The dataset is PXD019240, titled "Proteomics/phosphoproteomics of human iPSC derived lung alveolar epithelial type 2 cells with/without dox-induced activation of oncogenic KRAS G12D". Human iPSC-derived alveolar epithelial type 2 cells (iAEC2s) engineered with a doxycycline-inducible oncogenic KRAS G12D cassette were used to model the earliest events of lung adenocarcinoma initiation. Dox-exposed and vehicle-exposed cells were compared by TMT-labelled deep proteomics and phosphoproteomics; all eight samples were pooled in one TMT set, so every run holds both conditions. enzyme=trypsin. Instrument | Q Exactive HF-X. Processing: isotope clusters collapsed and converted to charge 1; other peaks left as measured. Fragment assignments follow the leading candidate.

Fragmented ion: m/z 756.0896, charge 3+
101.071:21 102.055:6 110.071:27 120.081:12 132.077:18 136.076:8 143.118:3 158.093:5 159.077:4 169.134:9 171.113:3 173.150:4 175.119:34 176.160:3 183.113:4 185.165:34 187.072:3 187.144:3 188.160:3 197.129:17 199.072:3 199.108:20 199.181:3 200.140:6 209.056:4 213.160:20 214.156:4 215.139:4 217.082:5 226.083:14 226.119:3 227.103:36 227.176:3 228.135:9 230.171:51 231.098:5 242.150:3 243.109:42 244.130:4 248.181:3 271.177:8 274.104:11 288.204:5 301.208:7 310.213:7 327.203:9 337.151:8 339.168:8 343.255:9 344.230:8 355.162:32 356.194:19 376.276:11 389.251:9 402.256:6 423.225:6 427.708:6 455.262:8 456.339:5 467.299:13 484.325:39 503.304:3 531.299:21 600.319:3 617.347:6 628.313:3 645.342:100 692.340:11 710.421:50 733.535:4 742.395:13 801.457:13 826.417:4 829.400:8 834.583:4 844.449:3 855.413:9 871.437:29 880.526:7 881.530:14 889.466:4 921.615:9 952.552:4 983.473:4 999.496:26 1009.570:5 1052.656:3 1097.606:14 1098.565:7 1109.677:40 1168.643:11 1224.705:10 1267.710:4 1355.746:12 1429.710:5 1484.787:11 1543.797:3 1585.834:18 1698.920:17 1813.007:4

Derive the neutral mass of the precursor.
2265.247 Da, from (m/z − 1.00728) × 3.

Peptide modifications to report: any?
Yes, modified as follows: a TMT 6/10/11-plex tag on K15 and a TMT 6/10/11-plex tag on K16.

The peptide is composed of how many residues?
Length: 16 residues.

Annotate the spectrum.
immonium Q (101.071) | immonium E (102.055) | a2 (185.165) | b2 (213.160) | intact tag (230.171) | b3 (327.203) | y1 (376.276) | b4 (455.262) | y2 (733.535) | y3 (834.583) | y4 (921.615) | y5 (1052.656) | y6 (1109.677) | y7 (1224.705) | y8 (1355.746) | y9 (1484.787) | y10 (1585.834) | y11 (1698.920)

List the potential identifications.
VINQILTEMDGMSTK(tmt)K(tmt)
ID confidence: firm

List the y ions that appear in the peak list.
y1, y2, y3, y4, y5, y6, y7, y8, y9, y10 and y11.

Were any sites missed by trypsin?
The sequence shows 1: after K15.